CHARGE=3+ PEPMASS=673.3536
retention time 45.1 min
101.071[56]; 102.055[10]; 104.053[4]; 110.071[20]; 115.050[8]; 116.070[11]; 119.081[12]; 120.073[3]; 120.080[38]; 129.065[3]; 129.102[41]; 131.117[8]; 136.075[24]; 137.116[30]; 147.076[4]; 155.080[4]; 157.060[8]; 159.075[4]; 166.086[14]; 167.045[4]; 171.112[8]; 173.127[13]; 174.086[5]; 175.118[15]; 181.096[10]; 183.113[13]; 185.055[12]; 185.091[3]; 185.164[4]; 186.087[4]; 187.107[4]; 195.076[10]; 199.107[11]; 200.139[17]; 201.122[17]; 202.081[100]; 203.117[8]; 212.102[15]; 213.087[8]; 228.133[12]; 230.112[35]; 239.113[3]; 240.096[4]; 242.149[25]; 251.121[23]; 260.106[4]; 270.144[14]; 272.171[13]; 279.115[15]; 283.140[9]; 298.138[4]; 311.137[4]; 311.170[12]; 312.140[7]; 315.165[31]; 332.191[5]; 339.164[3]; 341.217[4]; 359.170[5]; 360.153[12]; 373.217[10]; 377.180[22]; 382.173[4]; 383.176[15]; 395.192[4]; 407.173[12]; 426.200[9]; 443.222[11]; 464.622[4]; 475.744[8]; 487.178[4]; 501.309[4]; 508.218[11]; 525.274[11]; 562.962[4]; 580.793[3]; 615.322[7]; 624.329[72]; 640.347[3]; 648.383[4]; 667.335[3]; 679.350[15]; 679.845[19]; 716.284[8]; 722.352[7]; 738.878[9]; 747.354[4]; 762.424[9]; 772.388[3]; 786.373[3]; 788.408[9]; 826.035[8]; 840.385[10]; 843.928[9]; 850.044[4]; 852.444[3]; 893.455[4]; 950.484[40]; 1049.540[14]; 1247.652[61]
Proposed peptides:
1. SNLQVTQPTVGMNFKTPR [very high, 99%]
Modifications: none
Error: -1.2 ppm
Protein match: Small ribosomal subunit protein eS17 (RPS17, P08708)
Protein's organism: Homo sapiens
Precursor neutral mass: 2017.039 Da
Fragment annotation:
| m/z | ion |
|---|---|
| 175.118 | y1+ |
| 272.171 | y2+ |
| 373.217 | y3+ |
| 501.309 | y4+ |
| 648.383 | y5+ |
| 762.424 | y6+ |
| 893.455 | y7+ |
| 950.484 | y8+ |
| 475.744 | y8++ |
| 1049.540 | y9+ |
| 525.274 | y9++ |
| 1247.652 | y11+ |
| 624.329 | y11++ |
| 738.878 | y13++ |
| 788.408 | y14++ |
| 852.444 | y15++ |
| 202.081 | b2+ |
| 315.165 | b3+ |
| 443.222 | b4+ |
| 615.322 | y11-H2O++ |
| 679.350 | y12-H2O++ |
| 679.845 | y12-NH3++ |
| 843.928 | y15-NH3++ |
| 185.055 | b2-NH3+ |
| 298.138 | b3-NH3+ |
| 426.200 | b4-NH3+ |
| 174.086 | a2+ |
| 171.112 | int. PT-CO |
| 173.127 | int. VT-CO |
| 181.096 | int. PT-H2O |
| 183.113 | int. VT-H2O |
| 199.107 | int. PT |
| 200.139 | int. NL-CO |
| 201.122 | int. VT |
| 212.102 | int. TQ-H2O |
| 228.133 | int. NL |
| 230.112 | int. TQ |
| 242.149 | int. LQ |
| 341.217 | int. LQV |
| 101.071 | imm Q |
| 104.053 | imm M |
| 120.080 | imm F |

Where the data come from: The analysed material came from Homo sapiens. Recorded for this sample: material: cell lysate; method: SILAC, Q Exactive; silac pair: MCF-10A vs MCF-7. Fragmentation | HCD.